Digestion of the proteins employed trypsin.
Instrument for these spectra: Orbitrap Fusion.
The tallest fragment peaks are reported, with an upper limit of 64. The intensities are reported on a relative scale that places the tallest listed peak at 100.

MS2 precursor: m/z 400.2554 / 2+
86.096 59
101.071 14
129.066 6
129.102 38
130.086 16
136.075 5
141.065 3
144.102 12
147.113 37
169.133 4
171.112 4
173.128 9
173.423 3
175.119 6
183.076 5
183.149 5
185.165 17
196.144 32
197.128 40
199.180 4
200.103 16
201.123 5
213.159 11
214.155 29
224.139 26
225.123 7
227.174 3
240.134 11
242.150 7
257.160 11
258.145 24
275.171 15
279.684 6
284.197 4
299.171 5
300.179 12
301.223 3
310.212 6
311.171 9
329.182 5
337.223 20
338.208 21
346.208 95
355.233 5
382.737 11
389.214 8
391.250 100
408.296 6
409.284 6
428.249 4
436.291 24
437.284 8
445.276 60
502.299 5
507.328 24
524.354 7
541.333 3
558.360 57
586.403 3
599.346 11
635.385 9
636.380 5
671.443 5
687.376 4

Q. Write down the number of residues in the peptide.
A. It contains 7 residues.

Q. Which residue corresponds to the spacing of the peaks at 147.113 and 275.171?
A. A residue mass of 128.059, that of glutamine (Q), matches the observed gap of 128.058.

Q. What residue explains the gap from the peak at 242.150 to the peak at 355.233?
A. Gap 113.083: leucine or isoleucine (L/I), residue mass 113.084.

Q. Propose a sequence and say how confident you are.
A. QLLVAQK
Chance of being right: 0.99

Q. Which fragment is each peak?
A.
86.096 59 immonium L/I
101.071 14 a1
129.066 6 unassigned
129.102 38 y1-18
130.086 16 y1-17
136.075 5 unassigned
141.065 3 unassigned
144.102 12 unassigned
147.113 37 y1
169.133 4 unassigned
171.112 4 internal VA
173.128 9 unassigned
173.423 3 unassigned
175.119 6 unassigned
183.076 5 unassigned
183.149 5 unassigned
185.165 17 internal LV-28
196.144 32 unassigned
197.128 40 unassigned
199.180 4 internal LL-28
200.103 16 internal AQ
201.123 5 unassigned
213.159 11 internal LV
214.155 29 a2
224.139 26 b2-18
225.123 7 b2-17
227.174 3 internal LL
240.134 11 unassigned
242.150 7 b2
257.160 11 y2-18
258.145 24 y2-17
275.171 15 y2
279.684 6 y5^2+
284.197 4 internal LVA
299.171 5 internal VAQ
300.179 12 unassigned
301.223 3 unassigned
310.212 6 unassigned
311.171 9 unassigned
329.182 5 y3-17
337.223 20 b3-18
338.208 21 b3-17
346.208 95 y3
355.233 5 b3
382.737 11 unassigned
389.214 8 unassigned
391.250 100 precursor-18^2+
408.296 6 unassigned
409.284 6 unassigned
428.249 4 y4-17
436.291 24 b4-18
437.284 8 unassigned
445.276 60 y4
502.299 5 unassigned
507.328 24 b5-18
524.354 7 unassigned
541.333 3 y5-17
558.360 57 y5
586.403 3 unassigned
599.346 11 unassigned
635.385 9 b6-18
636.380 5 unassigned
671.443 5 y6
687.376 4 unassigned

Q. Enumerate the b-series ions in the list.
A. b2 and b3.